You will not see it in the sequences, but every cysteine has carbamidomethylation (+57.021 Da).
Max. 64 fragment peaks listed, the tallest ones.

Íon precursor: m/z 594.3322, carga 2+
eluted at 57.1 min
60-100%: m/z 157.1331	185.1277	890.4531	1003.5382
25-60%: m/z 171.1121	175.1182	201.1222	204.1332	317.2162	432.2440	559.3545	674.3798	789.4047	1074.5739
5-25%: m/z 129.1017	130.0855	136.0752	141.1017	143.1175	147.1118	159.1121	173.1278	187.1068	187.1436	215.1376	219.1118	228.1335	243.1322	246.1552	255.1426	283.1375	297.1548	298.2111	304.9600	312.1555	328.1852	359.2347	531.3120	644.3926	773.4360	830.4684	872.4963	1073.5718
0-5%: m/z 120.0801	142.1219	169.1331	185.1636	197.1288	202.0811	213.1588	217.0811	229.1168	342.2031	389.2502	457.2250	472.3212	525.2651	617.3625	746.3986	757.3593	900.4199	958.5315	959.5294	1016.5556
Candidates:
  IALTDN(+0.98)SLIAR, 0.99
Modifications: deamidation on N6; Chemical formula: C51H90N14O18; Calculated mass: 1186.6558 Da; Mass error: -5.0 ppm; Bond coverage: 10 of 10; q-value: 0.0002; From protein: Large ribosomal subunit protein uL30 (Rpl7, P14148); Protein positions: 189-199; Organism: Mus musculus; Neutral mass: 1186.650 Da; Order taken from the database: none
Peak annotations: 185.1277 b(2) | 890.4531 y(8) | 157.1331 a(2) | 1003.5382 y(9) | 1074.5739 y(10) | 789.4047 y(7) | 559.3545 y(5) | 201.1222 internal SL | 674.3798 y(6) | 175.1182 y(1) | 215.1376 internal LT | 187.1436 internal LT-CO | 246.1552 y(2) | 173.1278 internal SL-CO | 359.2347 y(3) | 298.2111 b(3) | 197.1288 internal LT-H2O | 217.0811 internal TD | 472.3212 y(4)
Probable second peptide in the scan: LGGSVELVDIGK [z=2] - 147.1118 y(1) | 171.1121 b(2) | 204.1332 y(2) | 228.1335 b(3) | 317.2162 y(3) | 432.2440 y(4) | 531.3120 y(5) | 644.3926 y(6) | 773.4360 y(7) | 1016.5556 y(10) | 1073.5718 y(11)

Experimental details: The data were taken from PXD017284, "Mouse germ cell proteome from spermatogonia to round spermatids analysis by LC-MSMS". The sample derives from Mus musculus. The sample: material: male germ cells; fraction: fraction 1. The proteins were cleaved with trypsin. Setup: Q Exactive HF, HCD.